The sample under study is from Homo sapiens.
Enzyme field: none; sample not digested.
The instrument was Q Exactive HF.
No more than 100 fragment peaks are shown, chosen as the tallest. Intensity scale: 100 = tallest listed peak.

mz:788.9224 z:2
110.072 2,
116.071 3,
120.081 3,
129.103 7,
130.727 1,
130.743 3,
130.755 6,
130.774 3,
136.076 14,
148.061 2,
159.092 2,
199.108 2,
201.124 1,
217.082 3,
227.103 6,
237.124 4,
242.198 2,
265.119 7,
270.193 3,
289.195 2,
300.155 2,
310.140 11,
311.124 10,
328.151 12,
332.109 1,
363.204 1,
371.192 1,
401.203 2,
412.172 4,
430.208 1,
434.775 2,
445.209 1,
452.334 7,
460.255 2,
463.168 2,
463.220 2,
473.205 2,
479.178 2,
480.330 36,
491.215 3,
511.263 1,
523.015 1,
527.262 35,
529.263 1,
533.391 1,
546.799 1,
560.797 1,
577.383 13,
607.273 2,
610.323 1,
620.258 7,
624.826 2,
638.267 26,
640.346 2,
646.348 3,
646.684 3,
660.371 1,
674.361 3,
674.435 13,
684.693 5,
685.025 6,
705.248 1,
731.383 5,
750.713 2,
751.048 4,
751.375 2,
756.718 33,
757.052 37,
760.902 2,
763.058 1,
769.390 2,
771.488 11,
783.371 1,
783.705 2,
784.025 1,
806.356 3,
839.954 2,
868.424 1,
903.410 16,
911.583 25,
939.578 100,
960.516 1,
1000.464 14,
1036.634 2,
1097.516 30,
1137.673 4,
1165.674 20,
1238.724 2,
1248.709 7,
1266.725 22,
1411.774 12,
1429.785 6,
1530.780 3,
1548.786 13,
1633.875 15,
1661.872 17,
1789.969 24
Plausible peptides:
* RIPLPPPPAPETYE [99%]
PTMs: none; Elemental formula: C74H113N17O21; Monoisotopic mass: 1575.8297 Da; Precursor error: +0.4 ppm; Backbone bonds with an ion: 11 of 13; Protein's organism: Homo sapiens; Order not fixed by the main ion series: R1-I2, P3-L4
Annotated peaks: 148.06 -> y1, 311.12 -> y2, 412.17 -> y3, 638.27 -> y5, 806.36 -> y7, 903.41 -> y8, 1000.46 -> y9, 1097.52 -> y10, 270.19 -> b2, 480.33 -> b4, 577.38 -> b5, 674.44 -> b6, 771.49 -> b7, 434.78 -> b8²⁺, 939.58 -> b9, 1036.63 -> b10, 1165.67 -> b11, 1266.73 -> b12, 1429.79 -> b13, 620.26 -> y5-H2O, 1248.71 -> b12-H2O, 1411.77 -> b13-H2O, 242.20 -> a2, 452.33 -> a4, 911.58 -> a9, 1137.67 -> a11, 1238.72 -> a12, 199.11 -> int. PE-CO, 227.10 -> int. PE, 237.12 -> int. TY-CO, 265.12 -> int. TY, 310.14 -> int. PET-H2O, 328.15 -> int. PET, 363.20 -> int. PPPA, 460.26 -> int. PPPPA, 491.22 -> int. PETY, 136.08 -> immonium Y